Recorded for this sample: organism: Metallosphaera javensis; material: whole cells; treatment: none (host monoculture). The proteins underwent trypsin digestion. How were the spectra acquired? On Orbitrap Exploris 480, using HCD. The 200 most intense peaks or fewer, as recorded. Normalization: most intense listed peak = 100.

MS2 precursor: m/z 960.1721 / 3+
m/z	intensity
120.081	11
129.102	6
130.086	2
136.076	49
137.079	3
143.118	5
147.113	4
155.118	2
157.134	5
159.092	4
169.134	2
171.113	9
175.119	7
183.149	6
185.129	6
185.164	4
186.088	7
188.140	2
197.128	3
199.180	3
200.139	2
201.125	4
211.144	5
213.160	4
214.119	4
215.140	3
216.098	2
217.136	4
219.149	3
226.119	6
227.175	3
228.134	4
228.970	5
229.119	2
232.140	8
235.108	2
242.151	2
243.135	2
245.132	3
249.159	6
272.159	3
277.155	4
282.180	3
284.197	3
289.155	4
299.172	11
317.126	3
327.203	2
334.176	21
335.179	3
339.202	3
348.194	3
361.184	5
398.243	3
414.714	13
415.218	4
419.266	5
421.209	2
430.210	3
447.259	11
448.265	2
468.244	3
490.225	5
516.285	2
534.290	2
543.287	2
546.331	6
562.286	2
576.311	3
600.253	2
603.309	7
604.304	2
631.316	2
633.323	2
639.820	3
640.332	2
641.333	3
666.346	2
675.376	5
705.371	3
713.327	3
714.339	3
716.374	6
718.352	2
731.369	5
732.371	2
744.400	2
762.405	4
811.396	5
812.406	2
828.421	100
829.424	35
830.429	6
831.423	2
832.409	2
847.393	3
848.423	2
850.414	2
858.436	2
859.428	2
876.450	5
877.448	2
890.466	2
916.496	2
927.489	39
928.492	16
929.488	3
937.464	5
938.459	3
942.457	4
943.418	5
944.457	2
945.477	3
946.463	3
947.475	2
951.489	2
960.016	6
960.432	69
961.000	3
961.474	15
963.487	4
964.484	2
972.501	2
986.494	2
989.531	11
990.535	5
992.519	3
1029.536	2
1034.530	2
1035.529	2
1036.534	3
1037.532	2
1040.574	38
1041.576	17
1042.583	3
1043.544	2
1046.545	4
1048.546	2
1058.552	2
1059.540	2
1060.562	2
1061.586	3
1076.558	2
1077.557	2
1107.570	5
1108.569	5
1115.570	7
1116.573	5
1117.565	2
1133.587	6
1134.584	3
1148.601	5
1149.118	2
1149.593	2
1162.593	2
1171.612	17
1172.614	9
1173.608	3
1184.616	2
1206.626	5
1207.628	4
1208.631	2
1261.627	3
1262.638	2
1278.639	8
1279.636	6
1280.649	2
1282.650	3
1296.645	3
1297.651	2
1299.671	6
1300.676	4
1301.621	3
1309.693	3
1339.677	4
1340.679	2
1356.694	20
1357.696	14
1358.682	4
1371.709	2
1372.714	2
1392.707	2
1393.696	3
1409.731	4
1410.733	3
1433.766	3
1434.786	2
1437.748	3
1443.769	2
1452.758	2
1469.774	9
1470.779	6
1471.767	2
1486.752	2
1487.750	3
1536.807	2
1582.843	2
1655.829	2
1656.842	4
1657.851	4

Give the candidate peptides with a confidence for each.
VAYIVESNLGSYILGQMIVPQLEEGR
ID confidence: confident, 99%
Not ruled out: n/a

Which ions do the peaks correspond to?
175.119 y1, 232.140 y2, 361.184 y3, 490.225 y4, 603.309 y5, 731.369 y6, 828.421 y7, 414.714 y7²⁺, 927.489 y8, 1040.574 y9, 1171.612 y10, 1299.671 y11, 1356.694 y12, 1469.774 y13, 171.113 b2, 334.176 b3, 447.259 b4, 546.331 b5, 675.376 b6, 762.405 b7, 876.450 b8, 989.531 b9, 1046.545 b10, 1133.587 b11, 1296.645 b12, 1409.731 b13, 714.339 y6-NH3, 811.396 y7-NH3, 1282.650 y11-NH3, 641.333 y11-H2O²⁺, 1339.677 y12-NH3, 1452.758 y13-NH3, 744.400 b7-H2O, 858.436 b8-H2O, 859.428 b8-NH3, 972.501 b9-NH3, 1029.536 b10-NH3, 1115.570 b11-H2O, 1278.639 b12-H2O, 1392.707 b13-NH3, 143.118 a2, 419.266 a4, 169.134 int. VP-CO, 185.164 int. IV-CO, 186.088 int. GQ, 197.128 int. VP, 199.180 int. IL-CO, 200.139 int. NL-CO, 201.125 int. VE-CO, 213.160 int. IV, 215.140 int. LE-CO, 217.136 int. MI-CO, 226.119 int. PQ, 227.175 int. IL, 228.134 int. NL, 229.119 int. VE, 235.108 int. AY, 242.151 int. QL, 243.135 int. LE, 245.132 int. MI, 249.159 int. YI-CO, 277.155 int. YI, 284.197 int. ILG, 299.172 int. LGQ, 317.126 int. GQM, 339.202 int. PQL, 348.194 int. AYI, 421.209 int. LGSY, 430.210 int. LGQM, 468.244 int. PQLE, 136.076 imm Y, 137.079 imm Y isotope, 335.179 b3 isotope, 415.218 y7²⁺ isotope, 448.265 b4 isotope, 732.371 y6 isotope, 812.406 y7-NH3 isotope, 829.424 y7 isotope, 830.429 y7 2nd isotope, 877.448 b8 isotope, 928.492 y8 isotope, 929.488 y8 2nd isotope, 990.535 b9 isotope, 1041.576 y9 isotope, 1042.583 y9 2nd isotope, 1116.573 b11-H2O isotope, 1134.584 b11 isotope, 1172.614 y10 isotope, 1173.608 y10 2nd isotope, 1279.636 b12-H2O isotope, 1280.649 b12-H2O 2nd isotope, 1297.651 b12 isotope, 1300.676 y11 isotope, 1340.679 y12-NH3 isotope, 1357.696 y12 isotope, 1410.733 b13 isotope, 1470.779 y13 isotope

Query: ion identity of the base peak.
What appears at m/z 828.421 is y7, namely the last 7 residues (PQLEEGR), charge 1+.

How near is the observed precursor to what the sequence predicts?
Error -0.1 ppm vs. calculated m/z 960.1722.

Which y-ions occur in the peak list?
y1, y2, y3, y4, y5, y6, y7, y8, y9, y10, y11, y12 and y13.

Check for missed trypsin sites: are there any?
There are none.